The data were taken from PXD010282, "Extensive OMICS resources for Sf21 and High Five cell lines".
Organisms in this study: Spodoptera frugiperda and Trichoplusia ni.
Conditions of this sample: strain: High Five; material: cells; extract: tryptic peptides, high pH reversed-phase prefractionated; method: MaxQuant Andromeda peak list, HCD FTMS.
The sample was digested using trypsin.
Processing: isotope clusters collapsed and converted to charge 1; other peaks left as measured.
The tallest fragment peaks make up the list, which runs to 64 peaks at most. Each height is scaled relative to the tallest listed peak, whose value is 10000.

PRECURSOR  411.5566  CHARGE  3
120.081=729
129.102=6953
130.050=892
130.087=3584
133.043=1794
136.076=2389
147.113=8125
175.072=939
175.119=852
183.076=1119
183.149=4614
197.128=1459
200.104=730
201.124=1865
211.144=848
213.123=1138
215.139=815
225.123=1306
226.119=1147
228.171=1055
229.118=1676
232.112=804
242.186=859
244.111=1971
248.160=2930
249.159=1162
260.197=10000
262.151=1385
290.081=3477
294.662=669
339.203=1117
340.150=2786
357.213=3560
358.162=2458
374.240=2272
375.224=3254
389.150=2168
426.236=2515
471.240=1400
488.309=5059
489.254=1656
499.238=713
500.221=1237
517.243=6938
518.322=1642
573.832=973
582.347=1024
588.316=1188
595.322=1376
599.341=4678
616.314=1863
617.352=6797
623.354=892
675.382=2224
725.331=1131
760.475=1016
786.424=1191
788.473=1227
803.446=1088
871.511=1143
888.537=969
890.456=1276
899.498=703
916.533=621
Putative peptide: KVEC[Carbamidomethyl]VELDIK
ID confidence: very strong
Other possibilities: none
Formula: C53H93N13O18S
Error: -0.2 ppm
Share of listed intensity explained: 62%
Fragment assignments:
ion	m/z
y1-H2O	129.102
y1-NH3	130.087
imm. C(cam)	133.043
y1	147.113
internal VE-CO	201.124
b2-NH3	211.144
b2	228.171
internal VE	229.118
y2-H2O	242.186
y2	260.197
internal EC[Carbamidomethyl]	290.081
b3-H2O	339.203
internal ELD-H2O	340.150
b3	357.213
internal ELD	358.162
y3	375.224
internal VEC[Carbamidomethyl]	389.150
y4	488.309
a4	489.254
b4-H2O	499.238
b4-NH3	500.221
b4	517.243
a5	588.316
y5-H2O	599.341
b5	616.314
y5	617.352